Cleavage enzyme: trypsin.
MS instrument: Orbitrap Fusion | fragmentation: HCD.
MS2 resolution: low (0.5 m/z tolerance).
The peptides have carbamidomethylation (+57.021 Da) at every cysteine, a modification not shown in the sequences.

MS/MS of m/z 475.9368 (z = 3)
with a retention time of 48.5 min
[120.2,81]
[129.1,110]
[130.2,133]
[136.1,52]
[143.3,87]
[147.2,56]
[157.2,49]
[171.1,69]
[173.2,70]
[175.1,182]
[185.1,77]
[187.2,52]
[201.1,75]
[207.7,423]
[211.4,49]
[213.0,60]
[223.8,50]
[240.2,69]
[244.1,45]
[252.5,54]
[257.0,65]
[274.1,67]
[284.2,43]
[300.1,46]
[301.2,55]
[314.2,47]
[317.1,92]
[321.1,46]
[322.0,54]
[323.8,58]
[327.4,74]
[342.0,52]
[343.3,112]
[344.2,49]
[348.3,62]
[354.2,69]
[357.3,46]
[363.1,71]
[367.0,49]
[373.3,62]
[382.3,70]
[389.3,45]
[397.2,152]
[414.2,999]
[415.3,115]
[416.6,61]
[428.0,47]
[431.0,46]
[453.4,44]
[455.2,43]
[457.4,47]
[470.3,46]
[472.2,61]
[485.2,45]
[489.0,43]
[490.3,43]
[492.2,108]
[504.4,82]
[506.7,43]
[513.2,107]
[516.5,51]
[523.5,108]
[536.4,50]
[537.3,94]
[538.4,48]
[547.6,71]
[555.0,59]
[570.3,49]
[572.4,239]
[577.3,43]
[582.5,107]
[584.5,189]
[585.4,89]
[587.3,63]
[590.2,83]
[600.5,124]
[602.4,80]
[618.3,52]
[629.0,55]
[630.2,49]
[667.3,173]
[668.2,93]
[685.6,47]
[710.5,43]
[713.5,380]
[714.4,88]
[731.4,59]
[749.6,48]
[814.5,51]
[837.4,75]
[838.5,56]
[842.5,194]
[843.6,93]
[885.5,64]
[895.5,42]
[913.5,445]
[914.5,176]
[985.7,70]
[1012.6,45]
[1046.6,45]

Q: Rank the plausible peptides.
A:
- VRAWSLEAVPAAR, 99%

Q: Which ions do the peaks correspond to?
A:
  175.1 y1
  317.1 y3
  414.2 y4
  207.7 y4^2
  584.5 y6
  327.4 b3
  600.5 b5
  842.5 b7
  1012.6 b9
  397.2 y4-NH3
  572.4 a5
  513.2 y5 or b4
  713.5 y7 or b6
  913.5 y9 or b8
  415.3 y4 iso1
  585.4 y6 iso1
  843.6 b7 iso1